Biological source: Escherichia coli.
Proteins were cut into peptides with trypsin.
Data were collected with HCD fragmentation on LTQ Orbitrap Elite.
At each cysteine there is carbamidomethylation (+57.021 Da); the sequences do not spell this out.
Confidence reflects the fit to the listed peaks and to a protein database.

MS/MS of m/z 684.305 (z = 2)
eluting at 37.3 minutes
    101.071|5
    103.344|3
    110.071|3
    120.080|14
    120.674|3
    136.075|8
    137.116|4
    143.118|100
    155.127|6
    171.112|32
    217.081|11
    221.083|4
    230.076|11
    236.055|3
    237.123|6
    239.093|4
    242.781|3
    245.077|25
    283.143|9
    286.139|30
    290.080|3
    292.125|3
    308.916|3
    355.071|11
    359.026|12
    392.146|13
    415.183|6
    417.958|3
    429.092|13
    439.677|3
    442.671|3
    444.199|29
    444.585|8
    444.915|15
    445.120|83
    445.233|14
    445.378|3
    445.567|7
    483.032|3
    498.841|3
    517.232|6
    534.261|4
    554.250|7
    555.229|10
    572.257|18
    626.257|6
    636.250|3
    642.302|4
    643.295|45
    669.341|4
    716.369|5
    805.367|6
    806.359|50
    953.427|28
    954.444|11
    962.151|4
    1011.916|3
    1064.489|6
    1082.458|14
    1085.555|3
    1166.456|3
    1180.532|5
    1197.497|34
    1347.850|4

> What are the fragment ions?
- 101.071: Q immonium
- 120.080: F immonium
- 136.075: Y immonium
- 137.116: y1-H2O
- 143.118: a2
- 155.127: y1
- 171.112: b2
- 217.081: int DE-CO
- 245.077: int DE
- 286.139: b3
- 290.080: int CE
- 392.146: int DEF
- 415.183: b4
- 444.199: y3
- 554.250: y4-H2O
- 555.229: y4-NH3
- 572.257: y4
- 643.295: y5
- 806.359: y6
- 953.427: y7
- 1082.458: y8
- 1197.497: y9

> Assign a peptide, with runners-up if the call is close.
GIDEFYAQCEK[+8.0142]
How sure: 99%

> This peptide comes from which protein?
Tryptophan synthase alpha chain (trpA, Q8X7B5), residues 110 to 120.